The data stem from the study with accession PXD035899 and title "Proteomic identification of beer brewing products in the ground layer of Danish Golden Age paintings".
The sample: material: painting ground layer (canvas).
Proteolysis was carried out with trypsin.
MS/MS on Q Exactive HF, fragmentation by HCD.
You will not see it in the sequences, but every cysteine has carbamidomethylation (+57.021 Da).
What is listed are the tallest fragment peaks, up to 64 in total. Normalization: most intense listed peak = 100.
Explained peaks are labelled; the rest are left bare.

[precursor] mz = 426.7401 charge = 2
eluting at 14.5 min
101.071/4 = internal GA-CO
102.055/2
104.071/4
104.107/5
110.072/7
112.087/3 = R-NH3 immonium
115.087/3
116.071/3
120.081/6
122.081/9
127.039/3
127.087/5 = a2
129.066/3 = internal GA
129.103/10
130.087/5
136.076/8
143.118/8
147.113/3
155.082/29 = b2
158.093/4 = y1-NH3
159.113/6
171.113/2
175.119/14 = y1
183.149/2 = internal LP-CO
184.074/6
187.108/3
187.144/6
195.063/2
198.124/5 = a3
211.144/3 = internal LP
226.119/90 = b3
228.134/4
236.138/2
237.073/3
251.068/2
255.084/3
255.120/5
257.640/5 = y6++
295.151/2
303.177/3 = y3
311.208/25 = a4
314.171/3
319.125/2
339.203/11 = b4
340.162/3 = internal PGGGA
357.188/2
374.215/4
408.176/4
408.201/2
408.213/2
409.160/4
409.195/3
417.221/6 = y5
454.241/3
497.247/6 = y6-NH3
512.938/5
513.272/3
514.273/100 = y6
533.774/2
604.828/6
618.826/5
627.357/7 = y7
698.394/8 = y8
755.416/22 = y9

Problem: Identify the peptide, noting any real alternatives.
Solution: PGALPGGGAR (confidence 99%)